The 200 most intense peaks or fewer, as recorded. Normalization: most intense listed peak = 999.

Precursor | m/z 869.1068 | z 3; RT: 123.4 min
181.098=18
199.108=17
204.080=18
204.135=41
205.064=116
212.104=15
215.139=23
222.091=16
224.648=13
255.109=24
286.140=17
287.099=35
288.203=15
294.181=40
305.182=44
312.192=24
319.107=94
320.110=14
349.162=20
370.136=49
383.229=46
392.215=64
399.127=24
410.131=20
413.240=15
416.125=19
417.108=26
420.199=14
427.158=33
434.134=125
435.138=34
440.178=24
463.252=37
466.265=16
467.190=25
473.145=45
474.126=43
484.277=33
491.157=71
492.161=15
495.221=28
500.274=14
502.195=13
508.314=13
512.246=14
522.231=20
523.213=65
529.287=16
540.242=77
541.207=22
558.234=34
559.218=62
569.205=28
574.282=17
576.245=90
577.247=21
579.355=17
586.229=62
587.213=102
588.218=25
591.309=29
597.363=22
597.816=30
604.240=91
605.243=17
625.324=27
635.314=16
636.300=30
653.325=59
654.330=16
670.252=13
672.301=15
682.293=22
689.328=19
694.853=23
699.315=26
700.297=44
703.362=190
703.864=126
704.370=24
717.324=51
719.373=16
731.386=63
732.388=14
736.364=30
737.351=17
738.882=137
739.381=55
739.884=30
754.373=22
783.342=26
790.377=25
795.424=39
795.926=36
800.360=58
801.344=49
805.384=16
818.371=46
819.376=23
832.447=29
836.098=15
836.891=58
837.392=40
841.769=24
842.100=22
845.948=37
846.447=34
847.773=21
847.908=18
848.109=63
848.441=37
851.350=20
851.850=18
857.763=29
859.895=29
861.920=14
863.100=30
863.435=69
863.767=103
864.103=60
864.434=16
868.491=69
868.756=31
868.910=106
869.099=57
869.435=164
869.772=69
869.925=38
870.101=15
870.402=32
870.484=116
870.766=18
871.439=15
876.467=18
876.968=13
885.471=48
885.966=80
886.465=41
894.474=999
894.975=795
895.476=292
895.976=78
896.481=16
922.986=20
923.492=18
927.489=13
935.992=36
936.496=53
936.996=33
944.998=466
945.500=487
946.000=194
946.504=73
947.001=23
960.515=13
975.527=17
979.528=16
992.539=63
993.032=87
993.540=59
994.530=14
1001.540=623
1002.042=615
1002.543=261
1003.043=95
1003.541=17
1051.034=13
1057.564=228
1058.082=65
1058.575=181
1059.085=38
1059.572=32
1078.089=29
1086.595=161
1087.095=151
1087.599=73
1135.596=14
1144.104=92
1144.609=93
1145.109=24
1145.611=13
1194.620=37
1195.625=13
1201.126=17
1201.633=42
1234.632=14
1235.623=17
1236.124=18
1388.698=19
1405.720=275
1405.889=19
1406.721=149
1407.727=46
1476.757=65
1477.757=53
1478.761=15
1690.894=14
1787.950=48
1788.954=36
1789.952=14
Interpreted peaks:
181.098: internal TP-H2O
199.108: internal TP
204.135: y2
205.064: b2
212.104: internal PN
215.139: internal LT
255.109: b3-CH4SO
286.140: internal DGI
287.099: internal GND
294.181: internal LTP-H2O
305.182: y3
312.192: internal LTP
319.107: b3
320.110: b3 M+1
349.162: internal PNH
370.136: b4-CH4SO
383.229: internal PTLA
392.215: y4
413.240: internal LTPT
416.125: b4-H2O
417.108: b4-NH3
420.199: internal APNH
427.158: b5-CH4SO
434.134: b4
435.138: b4 M+1
463.252: y5
473.145: b5-H2O
474.126: b5-NH3
491.157: b5
492.161: b5 M+1
529.287: y10++
540.242: b6-CH4SO
574.282: y6-NH3
576.245: a6
577.247: a6 M+1
586.229: b6-H2O
587.213: b6-NH3
588.218: b6-NH3 M+1
591.309: y6
597.816: y11++
604.240: b6
605.243: b6 M+1
653.325: b7-CH4SO
654.330: b7-CH4SO M+1
689.328: a7
694.853: y13-NH3++
699.315: b7-H2O
700.297: b7-NH3
703.362: y13++
703.864: y13++ M+1
704.370: y13++ M+2
717.324: b7
719.373: y7
738.882: y14++
739.381: y14++ M+1
739.884: y14++ M+2
754.373: b8-CH4SO
790.377: a8
795.424: y15++
795.926: y15++ M+1
800.360: b8-H2O
801.344: b8-NH3
818.371: b8
819.376: b8 M+1
832.447: y8
845.948: y16++
846.447: y16++ M+1
847.773: prec-CH4SO+++
863.100: prec-H2O+++
863.435: prec-NH3+++
863.767: prec-NH3+++ M+1
864.103: prec-NH3+++ M+2
864.434: prec-NH3+++ M+3
885.471: y17-H2O++
885.966: y17-NH3++
886.465: y17-NH3++ M+1
894.474: y17++
894.975: y17++ M+1
895.476: y17++ M+2
895.976: y17++ M+3
935.992: y18-H2O++
936.496: y18-H2O++ M+1
936.996: y18-H2O++ M+2
944.998: y18++
945.500: y18++ M+1
946.000: y18++ M+2
946.504: y18++ M+3
960.515: y9
992.539: y19-H2O++
993.032: y19-NH3++
993.540: y19-NH3++ M+1
1001.540: y19++
1002.042: y19++ M+1
1002.543: y19++ M+2
1003.043: y19++ M+3
1057.564: y10
1058.082: y20++
1058.575: y10 M+1
1059.572: y10 M+2
1078.089: y21-NH3++
1086.595: y21++
1087.095: y21++ M+1
1087.599: y21++ M+2
1135.596: y22-NH3++
1144.104: y22++
1144.609: y22++ M+1
1145.109: y22++ M+2
1145.611: y22++ M+3
1194.620: y11
1195.625: y11 M+1
1201.126: y23++
1201.633: y23++ M+1
1388.698: y13-NH3
1405.720: y13
1406.721: y13 M+1
1407.727: y13 M+2
1476.757: y14
1477.757: y14 M+1
1478.761: y14 M+2
1690.894: y16
1787.950: y17
1788.954: y17 M+1
1789.952: y17 M+2
Peptide: M(ox)GNDGILTPTLAPNHPQLQQASTGK
Match probability: 99%
Next best: none found
Modifications: oxidation on M1
Chemical formula: C110H181N33O38S
Theoretical neutral mass: 2604.2966 Da
Error: +0.8 ppm
Matched intensity: 83%

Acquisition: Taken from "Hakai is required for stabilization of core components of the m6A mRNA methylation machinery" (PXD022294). Sampled organism(s): Drosophila melanogaster. The sample: strain: S2R+; material: cells; genotype: control knockdown (lacZ dsRNA). The digesting enzyme was trypsin. Data were collected with HCD fragmentation on Q Exactive Plus.